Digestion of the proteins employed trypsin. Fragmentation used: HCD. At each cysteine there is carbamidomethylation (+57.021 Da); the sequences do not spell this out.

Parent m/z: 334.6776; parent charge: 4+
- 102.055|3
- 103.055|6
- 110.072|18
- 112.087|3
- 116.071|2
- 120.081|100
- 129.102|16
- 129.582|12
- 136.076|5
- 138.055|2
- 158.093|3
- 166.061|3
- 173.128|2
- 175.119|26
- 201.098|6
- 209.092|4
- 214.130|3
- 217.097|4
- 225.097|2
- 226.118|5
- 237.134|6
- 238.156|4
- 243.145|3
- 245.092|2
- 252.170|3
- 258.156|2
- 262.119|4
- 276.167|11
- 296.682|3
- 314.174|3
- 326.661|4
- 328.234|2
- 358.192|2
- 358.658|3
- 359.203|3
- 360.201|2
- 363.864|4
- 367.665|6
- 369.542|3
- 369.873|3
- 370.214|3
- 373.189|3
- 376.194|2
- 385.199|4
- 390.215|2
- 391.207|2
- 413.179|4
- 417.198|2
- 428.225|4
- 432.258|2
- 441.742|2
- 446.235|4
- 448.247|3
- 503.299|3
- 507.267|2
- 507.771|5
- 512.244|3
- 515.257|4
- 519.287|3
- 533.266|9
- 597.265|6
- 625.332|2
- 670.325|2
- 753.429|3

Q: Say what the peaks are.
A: H immonium (110.072) | R-NH3 immonium (112.087) | F immonium (120.081) | y(2)-H2O^2 (129.582) | y(1)-NH3 (158.093) | y(1) (175.119) | int. HS (225.097) | int. VH (237.134) | b(4)-H2O^2 (243.145) | b(2)-NH3 (245.092) | y(2)-H2O (258.156) | b(2) (262.119) | y(2) (276.167) | y(6)-H2O^2 (358.658) | y(3)-CH4SO (359.203) | y(6)^2 (367.665) | b(6)^2 (370.214) | b(3)-NH3 (373.189) | y(7)-CH4SO^2 (385.199) | b(3) (390.215) | y(7)^2 (417.198) | y(4)-CH4SO (446.235) | b(8)-H2O^2 (448.247) | b(4) (503.299) | y(5)-CH4SO (533.266) | y(5) (597.265) | y(6)-CH4SO (670.325)

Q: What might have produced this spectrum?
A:
1. FNKIVHSSM[Oxidation]TR | 0.99

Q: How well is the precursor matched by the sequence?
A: By calculation the m/z is 334.6764, which means an error of +3.6 ppm.

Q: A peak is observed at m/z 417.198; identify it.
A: m/z 417.198 represents y(7)^2, namely the last 7 residues (VHSSMTR), charge 2+.

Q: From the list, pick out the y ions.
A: y1, y2, y5, y6 and y7.